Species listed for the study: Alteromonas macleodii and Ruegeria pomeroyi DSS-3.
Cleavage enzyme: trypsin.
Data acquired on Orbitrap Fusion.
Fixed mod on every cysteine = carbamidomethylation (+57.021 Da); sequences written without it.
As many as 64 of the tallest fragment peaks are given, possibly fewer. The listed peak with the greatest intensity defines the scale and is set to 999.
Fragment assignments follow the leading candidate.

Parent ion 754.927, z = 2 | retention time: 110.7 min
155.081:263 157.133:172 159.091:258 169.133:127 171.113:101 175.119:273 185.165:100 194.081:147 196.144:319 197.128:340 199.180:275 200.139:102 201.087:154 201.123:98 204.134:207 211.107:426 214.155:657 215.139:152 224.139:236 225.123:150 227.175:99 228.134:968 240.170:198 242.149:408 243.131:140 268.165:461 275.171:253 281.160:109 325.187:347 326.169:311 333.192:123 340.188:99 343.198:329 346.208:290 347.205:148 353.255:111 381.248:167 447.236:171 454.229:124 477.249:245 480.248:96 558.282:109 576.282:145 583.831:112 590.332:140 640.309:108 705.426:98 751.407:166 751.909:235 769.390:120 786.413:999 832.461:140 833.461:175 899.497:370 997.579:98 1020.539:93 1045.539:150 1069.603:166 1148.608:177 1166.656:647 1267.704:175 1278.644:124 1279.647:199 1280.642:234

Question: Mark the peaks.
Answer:
- y(2) +WK, 333.19
- y(3) +N, 447.24
- y(4) +E, 576.28
- y(6) +PI, 786.41
- y(7) +L, 899.50
- y(9) +GI, 1069.60
- y(10) +P, 1166.66
- y(10)^2, 583.83
- y(11) +T, 1267.70
- b(2) +QI, 242.15
- b(3) +T, 343.20
- y(6)-NH3, 769.39
- b(2)-H2O, 224.14
- b(2)-NH3, 225.12
- b(3)-H2O, 325.19
- b(3)-NH3, 326.17
- b(5)-NH3, 480.25
- b(7)-H2O, 705.43
- a(2), 214.16
- int PG, 155.08
- int GI, 171.11
- int IT-H2O, 197.13
- int IL-CO, 199.18
- int IT, 215.14
- int IL, 227.18
- int IE, 243.13
- int PGI, 268.17
- int PIE, 340.19
- int PGIL, 381.25
- int PIEN, 454.23
- int PIENW, 640.31
- imm(W), 159.09

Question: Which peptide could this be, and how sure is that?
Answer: QITPGILPIENWK
Match confidence: 99%
Apparently also in the isolation window: VQMDTVELLMAAGK (2+), giving y(2) 204.13, b(2) 228.13, y(3) 275.17, y(4) 346.21, y(5) 477.25, y(6) 590.33, y(8) 832.46, y(12) 1278.64